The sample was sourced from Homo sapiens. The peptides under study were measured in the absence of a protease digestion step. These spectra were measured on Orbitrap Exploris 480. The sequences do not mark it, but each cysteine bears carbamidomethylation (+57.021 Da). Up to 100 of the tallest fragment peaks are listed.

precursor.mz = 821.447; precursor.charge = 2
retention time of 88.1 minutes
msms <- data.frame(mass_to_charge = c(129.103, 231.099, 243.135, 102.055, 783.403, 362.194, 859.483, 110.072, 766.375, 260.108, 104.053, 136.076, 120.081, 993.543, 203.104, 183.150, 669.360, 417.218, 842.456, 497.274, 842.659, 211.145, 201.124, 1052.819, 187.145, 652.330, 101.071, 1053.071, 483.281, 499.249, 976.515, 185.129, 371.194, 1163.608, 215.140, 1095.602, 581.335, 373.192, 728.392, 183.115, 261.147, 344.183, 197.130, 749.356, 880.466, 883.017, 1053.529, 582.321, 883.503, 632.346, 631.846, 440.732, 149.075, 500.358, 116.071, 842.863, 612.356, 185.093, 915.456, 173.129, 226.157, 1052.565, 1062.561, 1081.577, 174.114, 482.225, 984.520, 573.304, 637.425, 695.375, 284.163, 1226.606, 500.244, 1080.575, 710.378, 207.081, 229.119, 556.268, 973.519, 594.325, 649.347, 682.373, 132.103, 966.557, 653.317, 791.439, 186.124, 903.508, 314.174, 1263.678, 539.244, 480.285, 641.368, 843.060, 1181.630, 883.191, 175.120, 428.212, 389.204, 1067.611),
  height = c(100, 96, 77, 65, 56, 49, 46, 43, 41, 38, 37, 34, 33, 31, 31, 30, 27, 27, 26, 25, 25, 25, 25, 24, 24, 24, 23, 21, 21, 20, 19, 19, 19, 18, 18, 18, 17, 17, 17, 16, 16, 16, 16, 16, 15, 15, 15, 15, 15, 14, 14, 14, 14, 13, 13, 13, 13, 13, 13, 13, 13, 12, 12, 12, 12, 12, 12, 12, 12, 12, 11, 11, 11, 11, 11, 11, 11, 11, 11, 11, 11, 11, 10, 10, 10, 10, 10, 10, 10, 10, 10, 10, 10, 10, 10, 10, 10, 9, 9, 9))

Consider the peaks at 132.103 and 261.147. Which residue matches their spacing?
Peak-to-peak difference 129.044; matches glutamate (E), residue mass 129.043.

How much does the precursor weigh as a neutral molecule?
1640.879 Da; that is (m/z − 1.00728) times 2.

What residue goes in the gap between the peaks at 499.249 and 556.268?
The peaks are 57.019 apart, matching glycine (G) with residue mass 57.021.

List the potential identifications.
LAENAGLNPISTVTEL (highly likely, 90%)

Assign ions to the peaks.
102.055 imm. E, 132.103 y1, 185.129 b2, 243.135 y2-H2O, 261.147 y2, 314.174 b3, 344.183 y3-H2O, 362.194 y3, 389.204 internal STVT, 428.212 b4, 482.225 b5-NH3, 499.249 b5, 539.244 b6-NH3, 556.268 b6, 641.368 a7, 649.347 y6, 652.330 b7-NH3, 669.360 b7, 766.375 b8-NH3, 783.403 b8, 859.483 y8, 880.466 b9, 973.519 y9, 976.515 b10-NH3, 993.543 b10, 1062.561 b11-H2O, 1080.575 b11, 1081.577 b11 isotope, 1163.608 b12-H2O, 1181.630 b12, 1263.678 b13-NH3

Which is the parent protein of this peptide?
T-complex protein 1 subunit delta (CCT4, P50991), residues 465 to 480.

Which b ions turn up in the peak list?
b2, b3, b4, b5, b6, b7, b8, b9, b10, b11 and b12.